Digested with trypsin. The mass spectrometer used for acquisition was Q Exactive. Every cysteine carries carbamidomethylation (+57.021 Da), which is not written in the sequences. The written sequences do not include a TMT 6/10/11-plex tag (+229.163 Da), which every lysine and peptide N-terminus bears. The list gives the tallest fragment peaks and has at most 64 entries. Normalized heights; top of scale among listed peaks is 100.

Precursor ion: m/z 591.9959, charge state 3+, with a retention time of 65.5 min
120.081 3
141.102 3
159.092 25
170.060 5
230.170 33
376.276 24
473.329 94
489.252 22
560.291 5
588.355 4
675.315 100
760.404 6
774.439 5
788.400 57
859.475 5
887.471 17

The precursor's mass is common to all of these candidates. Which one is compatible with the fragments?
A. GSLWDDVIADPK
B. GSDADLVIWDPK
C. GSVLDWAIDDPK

B - GSDADLVIWDPK. Matches (b and y ions) = 4 for A, 9 for B and 4 for C.

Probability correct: 99%
Ion assignments:
675.32,b5
473.33,y2
788.40,b6
230.17,intact tag
159.09,Imm-W
376.28,y1
489.25,b3
887.47,b7
760.40,a6
560.29,b4
859.48,a7
774.44,y4
588.36,y3